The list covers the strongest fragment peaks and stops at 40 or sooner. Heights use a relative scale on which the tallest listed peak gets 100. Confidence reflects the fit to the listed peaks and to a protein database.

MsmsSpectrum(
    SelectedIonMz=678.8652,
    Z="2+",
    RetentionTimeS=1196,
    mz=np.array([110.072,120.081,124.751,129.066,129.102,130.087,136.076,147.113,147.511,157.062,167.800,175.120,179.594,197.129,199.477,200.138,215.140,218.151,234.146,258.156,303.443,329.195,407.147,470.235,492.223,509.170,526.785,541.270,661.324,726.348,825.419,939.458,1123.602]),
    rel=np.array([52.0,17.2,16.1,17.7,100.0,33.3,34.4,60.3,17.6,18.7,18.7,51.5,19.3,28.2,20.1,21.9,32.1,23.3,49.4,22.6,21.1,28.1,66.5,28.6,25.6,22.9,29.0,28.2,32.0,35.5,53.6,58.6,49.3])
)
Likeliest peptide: TRPADNAVNLASK 99%
Chemical formula: C56H97N19O20
Calculated monoisotopic mass: 1355.7157 Da
Mass error: +0.1 ppm
Backbone bonds with an ion: 8 of 12
Measured neutral mass: 1355.716 Da
Assigned peaks: 129.102 y1-H2O; 130.087 y1-NH3; 147.113 y1; 234.146 y2; 258.156 b2; 470.235 b9++; 526.785 b10++; 541.270 b5; 726.348 b7; 825.419 b8; 939.458 b9; 1123.602 b11

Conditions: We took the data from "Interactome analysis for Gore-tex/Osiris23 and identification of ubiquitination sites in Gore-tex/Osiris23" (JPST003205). This one is from Drosophila melanogaster. The study asks how the ER protein Gore-tex/Osiris23 (Gox) drives nanopore formation in Drosophila olfactory hair cuticle through ER-phagy and endocytosis. Affinity purification mass spectrometry of tagged Gox expressed in S2 cells was used to find interacting proteins, and a PTM analysis mapped Gox ubiquitination sites. Conditions of this sample: strain: Schneider 2 (S2) cells; material: cultured cells; medium: Sf-900II serum-free medium. Proteins were subjected to digestion with trypsin.